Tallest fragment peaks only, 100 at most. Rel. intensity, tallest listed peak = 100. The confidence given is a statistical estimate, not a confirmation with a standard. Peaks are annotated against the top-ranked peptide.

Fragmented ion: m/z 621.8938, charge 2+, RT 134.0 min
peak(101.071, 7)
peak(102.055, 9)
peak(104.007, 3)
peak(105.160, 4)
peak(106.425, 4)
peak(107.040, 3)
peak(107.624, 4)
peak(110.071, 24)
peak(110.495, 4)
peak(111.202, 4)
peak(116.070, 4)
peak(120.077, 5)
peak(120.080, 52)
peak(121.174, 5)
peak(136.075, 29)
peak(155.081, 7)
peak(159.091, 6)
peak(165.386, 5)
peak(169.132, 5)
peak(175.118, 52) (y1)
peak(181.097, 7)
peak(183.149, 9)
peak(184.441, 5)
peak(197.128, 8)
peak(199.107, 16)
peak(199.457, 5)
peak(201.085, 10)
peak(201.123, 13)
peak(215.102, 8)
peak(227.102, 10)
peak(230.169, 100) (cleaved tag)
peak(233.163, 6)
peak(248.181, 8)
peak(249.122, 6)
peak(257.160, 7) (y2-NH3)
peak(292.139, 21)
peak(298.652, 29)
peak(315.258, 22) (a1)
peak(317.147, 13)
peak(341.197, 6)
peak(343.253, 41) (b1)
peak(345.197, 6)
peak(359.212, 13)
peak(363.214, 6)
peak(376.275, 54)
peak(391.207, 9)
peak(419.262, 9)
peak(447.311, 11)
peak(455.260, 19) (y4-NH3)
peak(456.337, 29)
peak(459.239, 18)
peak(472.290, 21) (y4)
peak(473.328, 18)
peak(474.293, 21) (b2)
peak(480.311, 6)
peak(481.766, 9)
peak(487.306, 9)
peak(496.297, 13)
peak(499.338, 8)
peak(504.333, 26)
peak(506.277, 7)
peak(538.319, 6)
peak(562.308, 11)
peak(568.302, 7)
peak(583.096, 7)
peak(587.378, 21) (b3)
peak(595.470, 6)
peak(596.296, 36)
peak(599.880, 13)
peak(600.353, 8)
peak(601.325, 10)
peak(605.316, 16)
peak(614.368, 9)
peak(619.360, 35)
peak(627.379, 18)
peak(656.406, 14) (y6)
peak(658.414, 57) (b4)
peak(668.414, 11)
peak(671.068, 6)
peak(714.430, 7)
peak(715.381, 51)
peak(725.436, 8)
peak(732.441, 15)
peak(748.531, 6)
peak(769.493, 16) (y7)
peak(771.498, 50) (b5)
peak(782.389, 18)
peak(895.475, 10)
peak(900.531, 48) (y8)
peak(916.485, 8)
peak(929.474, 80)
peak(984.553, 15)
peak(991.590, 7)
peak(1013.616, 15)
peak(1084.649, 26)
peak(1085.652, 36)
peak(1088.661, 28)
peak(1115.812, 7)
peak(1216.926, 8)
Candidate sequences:
1) [+229.1629]-IMLALPTVR (99%)
Modified residues: a TMT 6/10/11-plex tag on the N-terminus
Chemical formula: C54[13C]4H104N13[15N]O13S
Calculated monoisotopic mass: 1241.7733 Da
Explained intensity: 30%
Cleavages seen: 6 of 8
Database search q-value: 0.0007
Protein's organism: Felis catus

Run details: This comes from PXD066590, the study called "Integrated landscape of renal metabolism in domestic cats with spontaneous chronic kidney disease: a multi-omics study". Sample organism: Felis catus. Conditions of this sample: material: kidney cortex. Protein cleavage by trypsin. MS instrument: Orbitrap Fusion Lumos.